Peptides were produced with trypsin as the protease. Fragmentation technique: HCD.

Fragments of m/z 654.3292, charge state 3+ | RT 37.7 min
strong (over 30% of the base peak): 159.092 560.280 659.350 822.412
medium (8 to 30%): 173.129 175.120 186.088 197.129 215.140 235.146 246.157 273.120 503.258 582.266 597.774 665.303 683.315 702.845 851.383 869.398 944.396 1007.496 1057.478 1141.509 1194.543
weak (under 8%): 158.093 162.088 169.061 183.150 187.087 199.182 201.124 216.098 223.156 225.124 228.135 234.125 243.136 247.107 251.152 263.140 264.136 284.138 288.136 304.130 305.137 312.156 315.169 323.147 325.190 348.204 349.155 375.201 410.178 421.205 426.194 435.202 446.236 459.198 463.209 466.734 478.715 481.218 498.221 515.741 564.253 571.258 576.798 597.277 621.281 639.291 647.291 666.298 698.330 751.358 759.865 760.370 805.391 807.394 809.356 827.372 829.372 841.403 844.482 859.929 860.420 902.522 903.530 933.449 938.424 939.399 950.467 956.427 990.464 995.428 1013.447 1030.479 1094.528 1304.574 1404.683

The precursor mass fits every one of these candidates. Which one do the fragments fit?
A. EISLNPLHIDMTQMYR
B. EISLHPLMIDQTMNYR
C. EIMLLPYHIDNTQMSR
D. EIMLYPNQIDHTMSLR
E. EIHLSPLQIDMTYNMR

Choice A, EISLNPLHIDMTQMYR.

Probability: 0.99
Annotated peaks:
175.120 → y1
597.277 → y4
698.330 → y5
829.372 → y6
944.396 → y7
1057.478 → y8
1194.543 → y9
597.774 → y9^2
1404.683 → y11
702.845 → y11^2
759.865 → y12^2
859.929 → y14^2
243.136 → b2
158.093 → y1-NH3
751.358 → y12-NH3^2
807.394 → y13-H2O^2
225.124 → b2-H2O
312.156 → b3-H2O
215.140 → a2
760.370 → y12^2 13C
Probably co-isolated: NAHSATTWSGQYVGGAEAR/3 at m/z 654.98, with b2 186.088, y2 246.157, b3 323.147, y3 375.201, b4 410.178, y4 446.236, b5 481.218, y5 503.258, y6 560.280, b6 582.266, y7 659.350, b7 683.315, y8 822.412, b8 869.398, y9 950.467, b9 956.427, y10 1007.496, b10 1013.447, y11 1094.528, b11 1141.509, b12 1304.574